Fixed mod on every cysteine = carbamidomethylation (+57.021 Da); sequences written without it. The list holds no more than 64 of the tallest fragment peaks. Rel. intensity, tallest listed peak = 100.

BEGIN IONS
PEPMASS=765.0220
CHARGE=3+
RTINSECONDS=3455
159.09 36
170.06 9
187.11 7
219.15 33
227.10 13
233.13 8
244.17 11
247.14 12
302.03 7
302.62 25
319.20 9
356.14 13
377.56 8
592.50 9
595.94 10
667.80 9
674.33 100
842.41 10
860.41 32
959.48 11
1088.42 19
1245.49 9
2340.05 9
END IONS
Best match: FVNM[Oxidation]KDTFGYDVWPEETAK (90%)
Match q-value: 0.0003
Protein match: D-xylose reductase [NAD(P)H] (ASPBRDRAFT_40027, A0A1L9USV6)
Location: 303-321
Species: Aspergillus brasiliensis
Observed mass: 2292.044 Da
Order not shown by the fragments: F1-V2, N3-D11, P14-E16, T17-K19
Identified fragments: imm W (159.09) | a2 (219.15) | int PE (227.10) | b2 (247.14) | y3 (319.20) | y6 (674.33) | y7-H2O (842.41) | y7 (860.41) | y8 (959.48)

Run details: Origin (species): Aspergillus brasiliensis CBS 101740. Sample conditions: strain: CBS 101740; material: conidia; treatment: pulsed light; dose: 1.24 J/cm2. Enzymatic digestion was performed using trypsin. Instrument used: Q Exactive HF.